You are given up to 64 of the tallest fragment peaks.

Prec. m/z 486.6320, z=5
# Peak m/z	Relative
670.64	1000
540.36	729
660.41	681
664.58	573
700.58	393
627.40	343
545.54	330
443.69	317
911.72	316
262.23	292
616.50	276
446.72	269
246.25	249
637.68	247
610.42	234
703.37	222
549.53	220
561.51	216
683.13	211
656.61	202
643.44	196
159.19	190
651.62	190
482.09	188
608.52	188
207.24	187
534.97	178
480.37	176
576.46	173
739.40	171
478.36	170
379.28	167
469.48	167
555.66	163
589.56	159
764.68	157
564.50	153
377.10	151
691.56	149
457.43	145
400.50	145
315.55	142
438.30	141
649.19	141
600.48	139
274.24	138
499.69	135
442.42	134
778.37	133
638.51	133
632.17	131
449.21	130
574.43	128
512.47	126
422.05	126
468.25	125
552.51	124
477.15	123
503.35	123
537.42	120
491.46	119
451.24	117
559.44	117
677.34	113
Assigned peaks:
  159.19 immonium W
  207.24 y3²⁺ or a2
  478.36 b4
  564.50 b10²⁺ or b16³⁺
  576.46 y4
  616.50 y10²⁺
  670.64 y18³⁺
  700.58 y12²⁺
  739.40 y5
  764.68 y13²⁺
Proposed sequence: FSWGGETHKPAYGSGKYYEHK
Confidence in the match: 0.99
Competing matches: none close
Modified residues: none; Theoretical neutral mass: 2428.1236 Da; Intensity explained: 21%; Cleavages seen: 7 of 20; Source protein: Myelin basic protein (MBP, A0ABM5GB13); Residues: 307-327

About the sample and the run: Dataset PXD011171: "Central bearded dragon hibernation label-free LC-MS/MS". The origin of the sample is Pogona vitticeps. The proteins had been digested by trypsin. MS used: Orbitrap Fusion Lumos. Fragment tolerance: 0.5 m/z.